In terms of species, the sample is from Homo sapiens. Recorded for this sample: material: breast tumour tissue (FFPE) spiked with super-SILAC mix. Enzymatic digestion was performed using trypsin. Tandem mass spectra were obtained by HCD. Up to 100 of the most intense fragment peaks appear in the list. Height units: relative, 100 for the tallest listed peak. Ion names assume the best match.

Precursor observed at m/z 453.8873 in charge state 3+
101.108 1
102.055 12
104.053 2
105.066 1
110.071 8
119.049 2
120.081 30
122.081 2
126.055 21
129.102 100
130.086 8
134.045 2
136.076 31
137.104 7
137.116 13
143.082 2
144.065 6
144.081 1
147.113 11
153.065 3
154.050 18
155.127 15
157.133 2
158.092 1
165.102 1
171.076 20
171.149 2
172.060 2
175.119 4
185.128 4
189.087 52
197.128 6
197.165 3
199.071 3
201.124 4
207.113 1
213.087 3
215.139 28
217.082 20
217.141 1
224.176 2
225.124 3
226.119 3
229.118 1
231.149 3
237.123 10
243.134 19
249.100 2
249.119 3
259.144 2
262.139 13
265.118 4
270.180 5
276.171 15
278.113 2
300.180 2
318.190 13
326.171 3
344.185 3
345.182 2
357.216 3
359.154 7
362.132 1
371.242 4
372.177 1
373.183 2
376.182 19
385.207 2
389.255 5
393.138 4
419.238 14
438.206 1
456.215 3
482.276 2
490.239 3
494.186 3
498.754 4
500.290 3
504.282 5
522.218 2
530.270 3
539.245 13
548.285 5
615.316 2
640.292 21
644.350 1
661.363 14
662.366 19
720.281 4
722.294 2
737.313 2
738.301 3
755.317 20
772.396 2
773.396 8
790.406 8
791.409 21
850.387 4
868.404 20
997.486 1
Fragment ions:
- y1, 147.113
- y2, 262.139
- y3, 376.182
- y4, 539.245
- y5, 640.292
- y6, 755.317
- y7, 868.404
- y8 2+, 498.754
- b2, 217.082
- y1-H2O, 129.102
- y1-NH3, 130.086
- y3-NH3, 359.154
- y4-NH3, 522.218
- y6-H2O, 737.313
- y7-H2O, 850.387
- y8-NH3 2+, 490.239
- b2-H2O, 199.071
- a2, 189.087
- int KLN(+0.98), 357.216
- int FKL, 389.255
- int YND, 393.138
- int N(+0.98)TYN, 494.186
- int FKLN(+0.98), 504.282
- imm K, 101.108
- imm E, 102.055
- imm F, 120.081
- imm Y, 136.076
Sequences that fit:
#1 SEFKLN(+0.98)TYNDK, probability 99%
Elemental formula: C60H90N14O22; Precursor error: +3.4 ppm; Taxon: Homo sapiens; Observed mass: 1358.640 Da; Stretches of unproven order: S1-E2